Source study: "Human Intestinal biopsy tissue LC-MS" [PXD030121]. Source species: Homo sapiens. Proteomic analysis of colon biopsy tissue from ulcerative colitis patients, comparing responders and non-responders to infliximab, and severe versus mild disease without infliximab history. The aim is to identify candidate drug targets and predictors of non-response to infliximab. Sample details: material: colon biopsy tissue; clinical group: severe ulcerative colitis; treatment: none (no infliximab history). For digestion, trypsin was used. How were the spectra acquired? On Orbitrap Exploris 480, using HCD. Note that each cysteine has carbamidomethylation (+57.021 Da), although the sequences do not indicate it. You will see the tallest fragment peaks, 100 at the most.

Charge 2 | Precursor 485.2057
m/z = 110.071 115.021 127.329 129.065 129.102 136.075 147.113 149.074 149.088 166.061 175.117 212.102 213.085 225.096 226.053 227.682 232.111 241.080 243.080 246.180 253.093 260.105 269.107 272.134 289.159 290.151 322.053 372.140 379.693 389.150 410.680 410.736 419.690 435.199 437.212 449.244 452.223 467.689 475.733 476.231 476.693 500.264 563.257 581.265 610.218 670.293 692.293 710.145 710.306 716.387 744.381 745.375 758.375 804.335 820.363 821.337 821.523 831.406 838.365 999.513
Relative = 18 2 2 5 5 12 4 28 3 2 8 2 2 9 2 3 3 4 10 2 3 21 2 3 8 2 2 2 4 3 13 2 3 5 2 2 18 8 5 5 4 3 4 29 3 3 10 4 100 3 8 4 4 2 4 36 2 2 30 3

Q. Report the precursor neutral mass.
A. 968.397 Da, which is the difference m/z − 1.00728 multiplied by 2.

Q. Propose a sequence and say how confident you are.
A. MQEEYNR
ID confidence: high
Alternatives: n/a

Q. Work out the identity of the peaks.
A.
175.117: y1
289.159: y2
452.223: y3
581.265: y4
710.306: y5
838.365: y6
419.690: y6^2
260.105: b2
389.150: b3
272.134: y2-NH3
435.199: y3-NH3
563.257: y4-H2O
692.293: y5-H2O
821.337: y6-NH3
410.680: y6-H2O^2
243.080: b2-NH3
232.111: a2
476.693: parent-NH3^2
136.075: imm Y

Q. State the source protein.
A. Myeloid cell nuclear differentiation antigen (MNDA, P41218), residues 39 to 45.